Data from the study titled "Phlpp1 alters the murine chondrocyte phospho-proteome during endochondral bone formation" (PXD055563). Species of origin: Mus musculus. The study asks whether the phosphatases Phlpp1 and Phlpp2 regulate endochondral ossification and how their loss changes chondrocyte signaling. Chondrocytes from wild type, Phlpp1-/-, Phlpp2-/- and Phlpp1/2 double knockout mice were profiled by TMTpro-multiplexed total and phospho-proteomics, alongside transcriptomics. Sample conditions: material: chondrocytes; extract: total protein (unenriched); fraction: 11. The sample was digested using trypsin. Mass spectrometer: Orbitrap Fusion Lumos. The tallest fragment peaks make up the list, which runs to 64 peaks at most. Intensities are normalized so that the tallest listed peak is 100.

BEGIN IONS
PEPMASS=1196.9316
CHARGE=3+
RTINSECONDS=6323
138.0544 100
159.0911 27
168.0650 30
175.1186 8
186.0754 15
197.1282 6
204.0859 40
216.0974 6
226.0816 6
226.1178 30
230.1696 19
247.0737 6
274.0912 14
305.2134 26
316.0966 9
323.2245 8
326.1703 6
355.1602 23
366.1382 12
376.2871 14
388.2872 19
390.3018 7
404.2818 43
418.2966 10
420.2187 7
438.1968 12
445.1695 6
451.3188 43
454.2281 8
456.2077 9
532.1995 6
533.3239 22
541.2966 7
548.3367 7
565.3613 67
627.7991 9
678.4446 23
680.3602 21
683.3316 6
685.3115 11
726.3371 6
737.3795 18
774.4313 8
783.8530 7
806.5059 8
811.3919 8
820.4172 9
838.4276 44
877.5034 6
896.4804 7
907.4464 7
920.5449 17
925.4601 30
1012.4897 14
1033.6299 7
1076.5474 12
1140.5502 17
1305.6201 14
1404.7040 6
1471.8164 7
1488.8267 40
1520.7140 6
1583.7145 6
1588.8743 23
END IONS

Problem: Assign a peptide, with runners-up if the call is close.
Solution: (+304.21)-VEM(+15.99)GTSSQNDVDMSWIPQETLNQINK(+304.21)
Probability correct: 99%
Could also be: none

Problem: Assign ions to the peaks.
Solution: 159.09 -> immonium W, 216.10 -> int. SQ, 226.12 -> int. PQ, 247.07 -> int. DM, 305.21 -> cleaved tag, 355.16 -> int. PQE, 376.29 -> a1+, 404.28 -> b1+, 445.17 -> int. SQND, 451.32 -> y1+, 456.21 -> int. PQET, 533.32 -> b2+, 548.34 -> y2-NH3+, 565.36 -> y2+, 678.44 -> y3+, 680.36 -> b3+, 683.33 -> int. PQETLN, 737.38 -> b4+, 774.43 -> b5-CH4SO+, 806.51 -> y4+, 820.42 -> b5-H2O+, 838.43 -> b5+, 907.45 -> b6-H2O+, 920.54 -> y5+, 925.46 -> b6+, 1012.49 -> b7+, 1033.63 -> y6+, 1076.55 -> b8-CH4SO+, 1140.55 -> b8+, 1305.62 -> b10-CH4SO+, 1471.82 -> y10-NH3+, 1488.83 -> y10+, 1583.71 -> b12+

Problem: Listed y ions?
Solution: y1, y2, y3, y4, y5, y6 and y10.

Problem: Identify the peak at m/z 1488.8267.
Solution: m/z 1488.8267: y10+, the last 10 residues (PQETLNQINK), charge 1+.

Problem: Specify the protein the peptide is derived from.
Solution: Translocon-associated protein subunit alpha (Ssr1, Q9CY50), residues 241 to 266.

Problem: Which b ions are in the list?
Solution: b1, b2, b3, b4, b5, b6, b7, b8 and b12.